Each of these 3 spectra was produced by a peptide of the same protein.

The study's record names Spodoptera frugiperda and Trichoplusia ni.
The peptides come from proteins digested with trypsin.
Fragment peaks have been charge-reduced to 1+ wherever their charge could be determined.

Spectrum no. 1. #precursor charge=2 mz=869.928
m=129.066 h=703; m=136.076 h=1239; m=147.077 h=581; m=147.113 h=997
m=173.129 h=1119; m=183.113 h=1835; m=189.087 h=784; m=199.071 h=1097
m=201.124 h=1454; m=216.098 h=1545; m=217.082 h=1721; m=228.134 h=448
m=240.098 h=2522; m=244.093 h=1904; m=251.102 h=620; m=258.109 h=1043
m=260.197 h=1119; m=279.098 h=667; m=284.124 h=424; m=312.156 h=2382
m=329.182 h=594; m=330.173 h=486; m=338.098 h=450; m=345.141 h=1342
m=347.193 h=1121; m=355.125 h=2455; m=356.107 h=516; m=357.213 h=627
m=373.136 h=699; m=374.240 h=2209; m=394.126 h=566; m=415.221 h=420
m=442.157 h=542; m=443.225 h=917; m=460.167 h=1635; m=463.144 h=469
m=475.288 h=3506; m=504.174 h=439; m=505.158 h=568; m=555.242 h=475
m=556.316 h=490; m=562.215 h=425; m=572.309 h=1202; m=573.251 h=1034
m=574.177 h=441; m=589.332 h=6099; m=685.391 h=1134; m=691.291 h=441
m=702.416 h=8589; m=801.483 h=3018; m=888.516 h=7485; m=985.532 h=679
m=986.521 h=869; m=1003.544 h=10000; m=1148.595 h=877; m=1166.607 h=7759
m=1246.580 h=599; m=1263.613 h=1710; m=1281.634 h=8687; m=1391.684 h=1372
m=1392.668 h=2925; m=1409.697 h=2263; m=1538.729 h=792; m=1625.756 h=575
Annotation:
- 136.076: Y immonium
- 147.113: y1
- 173.129: a2
- 183.113: b2-H2O
- 189.087: internal SE-CO
- 199.071: internal SE-H2O
- 201.124: b2
- 216.098: internal NT
- 217.082: internal SE
- 228.134: internal LN
- 240.098: internal EQ-H2O
- 244.093: internal QD
- 251.102: internal DY-CO
- 258.109: internal EQ
- 260.197: y2
- 279.098: internal DY
- 312.156: b3-H2O
- 329.182: internal LNT
- 345.141: internal SEQ
- 355.125: internal EQD-H2O
- 357.213: y3-NH3
- 373.136: internal EQD
- 374.240: y3
- 394.126: internal DYD
- 415.221: internal DSVL
- 443.225: internal LNTN
- 460.167: internal SEQD
- 475.288: y4
- 555.242: b5-H2O
- 572.309: y5-NH3
- 573.251: b5
- 589.332: y5
- 685.391: y6-NH3
- 702.416: y6
- 801.483: y7
- 888.516: y8
- 985.532: y9-H2O
- 986.521: y9-NH3
- 1003.544: y9
- 1148.595: y10-H2O
- 1166.607: y10
- 1263.613: y11-H2O
- 1281.634: y11
- 1391.684: y12-H2O
- 1392.668: y12-NH3
- 1409.697: y12
- 1538.729: y13
- 1625.756: y14
ID: LSEQDYDSVLNTNLK, probability 0.99

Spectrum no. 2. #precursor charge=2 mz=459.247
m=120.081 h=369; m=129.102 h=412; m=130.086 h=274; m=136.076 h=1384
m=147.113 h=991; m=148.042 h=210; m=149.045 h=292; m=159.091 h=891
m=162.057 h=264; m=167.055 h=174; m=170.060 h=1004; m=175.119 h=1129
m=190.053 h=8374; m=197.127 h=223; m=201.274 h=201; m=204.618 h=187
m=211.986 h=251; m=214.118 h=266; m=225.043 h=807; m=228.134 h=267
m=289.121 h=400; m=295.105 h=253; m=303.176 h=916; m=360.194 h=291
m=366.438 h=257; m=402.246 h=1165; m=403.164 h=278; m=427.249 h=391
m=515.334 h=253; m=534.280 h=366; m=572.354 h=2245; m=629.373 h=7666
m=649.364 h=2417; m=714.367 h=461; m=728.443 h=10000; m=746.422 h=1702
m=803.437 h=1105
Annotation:
- 162.057: a1
- 175.119: y1
- 190.053: b1
- 214.118: internal VGG
- 228.134: internal GGL
- 289.121: b2
- 303.176: y3
- 402.246: y4
- 403.164: b4
- 427.249: p-CH4SO++
- 515.334: y5
- 572.354: y6
- 629.373: y7
- 728.443: y8
ID: [Acetyl]-M[Oxidation]VGGLVAGR, probability 0.99

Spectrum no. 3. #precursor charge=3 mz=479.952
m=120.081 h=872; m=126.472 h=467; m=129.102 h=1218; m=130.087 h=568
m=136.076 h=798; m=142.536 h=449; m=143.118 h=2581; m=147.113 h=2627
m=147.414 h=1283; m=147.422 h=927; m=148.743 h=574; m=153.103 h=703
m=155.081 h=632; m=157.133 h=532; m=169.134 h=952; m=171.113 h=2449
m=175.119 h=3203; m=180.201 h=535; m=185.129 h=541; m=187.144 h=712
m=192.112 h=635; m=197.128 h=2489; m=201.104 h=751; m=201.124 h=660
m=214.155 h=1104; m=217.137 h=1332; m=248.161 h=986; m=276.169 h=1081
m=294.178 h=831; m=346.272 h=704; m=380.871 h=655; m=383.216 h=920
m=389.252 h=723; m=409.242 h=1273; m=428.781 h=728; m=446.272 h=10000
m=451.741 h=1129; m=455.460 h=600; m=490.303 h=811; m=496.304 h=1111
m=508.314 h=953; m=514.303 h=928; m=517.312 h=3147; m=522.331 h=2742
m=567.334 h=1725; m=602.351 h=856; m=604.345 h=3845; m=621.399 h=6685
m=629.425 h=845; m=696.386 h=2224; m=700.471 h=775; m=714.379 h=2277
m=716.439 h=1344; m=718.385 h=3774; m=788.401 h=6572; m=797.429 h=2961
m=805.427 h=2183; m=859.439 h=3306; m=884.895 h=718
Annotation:
- 169.134: a2
- 175.119: y1
- 197.128: b2
- 276.169: y2
- 294.178: b3
- 389.252: y3
- 409.242: internal PPTI
- 446.272: y4
- 490.303: b5-H2O
- 508.314: b5
- 517.312: y5
- 522.331: internal PPTII
- 604.345: y6
- 621.399: b6
- 718.385: y7
ID: VPPTIIVNSAGITR, probability 0.99

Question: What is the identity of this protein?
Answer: (3R)-3-hydroxyacyl-CoA dehydrogenase (LOC113494539, A0A7E5VKA9, Trichoplusia ni).

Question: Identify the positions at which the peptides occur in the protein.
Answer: MVGGLVAGR (1-9), VPPTIIVNSAGITR (90-103), LSEQDYDSVLNTNLK (110-124).

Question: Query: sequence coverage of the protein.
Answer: 38 of 254 residues, which is 15%.